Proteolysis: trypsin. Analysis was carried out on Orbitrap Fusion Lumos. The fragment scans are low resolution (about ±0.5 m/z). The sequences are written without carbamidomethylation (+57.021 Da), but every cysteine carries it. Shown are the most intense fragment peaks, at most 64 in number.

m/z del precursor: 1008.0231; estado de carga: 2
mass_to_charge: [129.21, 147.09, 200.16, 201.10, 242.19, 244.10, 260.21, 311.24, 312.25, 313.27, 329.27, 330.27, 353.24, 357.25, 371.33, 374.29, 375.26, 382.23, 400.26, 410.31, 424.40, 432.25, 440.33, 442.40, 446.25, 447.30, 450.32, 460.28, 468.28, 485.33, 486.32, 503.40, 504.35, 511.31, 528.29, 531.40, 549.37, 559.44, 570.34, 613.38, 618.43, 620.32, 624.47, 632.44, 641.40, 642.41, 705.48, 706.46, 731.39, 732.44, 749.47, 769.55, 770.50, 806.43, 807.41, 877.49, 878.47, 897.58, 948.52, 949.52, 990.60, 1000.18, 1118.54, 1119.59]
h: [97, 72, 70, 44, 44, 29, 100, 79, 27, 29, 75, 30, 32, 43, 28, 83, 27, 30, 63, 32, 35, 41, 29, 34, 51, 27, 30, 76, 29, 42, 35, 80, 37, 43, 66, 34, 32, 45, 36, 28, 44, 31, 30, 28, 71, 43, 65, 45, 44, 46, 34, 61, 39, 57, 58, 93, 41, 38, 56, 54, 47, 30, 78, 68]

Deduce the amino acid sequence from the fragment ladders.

The precursor ion at m/z 1008.0231 carries charge 2+, so its neutral mass is 2014.032 Da.

y-ion ladder, read starting at the C-terminus, from H2O plus a proton (19.018):
y1 147.09: +128.07 = K/Q
y2 260.21: +113.12 = L/I
y3 374.29: +114.08 = N
y4 503.40: +129.11 = E
y5 618.43: +115.03 = D
y6 705.48: +87.05 = S
y7 806.43: +100.95 = T
y8 877.49: +71.06 = A
y9 948.52: +71.03 = A
y11 1118.54: +170.02 = a gap that may be A + V, or G + L/I (this step gives no order)
From the final y ion to the whole peptide (MH+): 896.50 = unidentified residues

Reading from the N-terminal end, the b series starts at a proton (1.007):
b2 200.16: +199.15 = a gap that may be A + K/Q (this step gives no order)
b3 329.27: +129.11 = E
b4 400.26: +70.99 = A
b5 528.29: +128.03 = K/Q
b6 641.40: +113.11 = L/I
b7 769.55: +128.15 = K/Q
b8 897.58: +128.03 = K/Q

That gives [199.15 Da]EA(K/Q)L(K/Q)(K/Q)[170.02 Da]AATSDENL(K/Q); these steps do not settle the rest. I and L are not distinguished.

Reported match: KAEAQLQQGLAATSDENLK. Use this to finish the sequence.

199.15: KA, 199.132 by calculation
170.02: GL, 170.106 by calculation
Total: 2014.033 Da calculated, 2014.032 Da from the precursor.

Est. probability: 0.99
Peaks accounted for: 147.09 y1 | 200.16 b2 | 242.19 y2-H2O | 260.21 y2 | 311.24 b3-H2O | 329.27 b3 | 374.29 y3 | 375.26 y3 iso1 | 382.23 b4-H2O | 400.26 b4 | 503.40 y4 | 511.31 b5-NH3 | 528.29 b5 | 531.40 y10(2+) | 613.38 a6 | 618.43 y5 | 624.47 b6-NH3 | 641.40 b6 | 705.48 y6 | 769.55 b7 | 770.50 b7 iso1 | 806.43 y7 | 877.49 y8 | 878.47 y8 iso1 | 897.58 b8 | 948.52 y9 | 1118.54 y11 | 1119.59 y11 iso1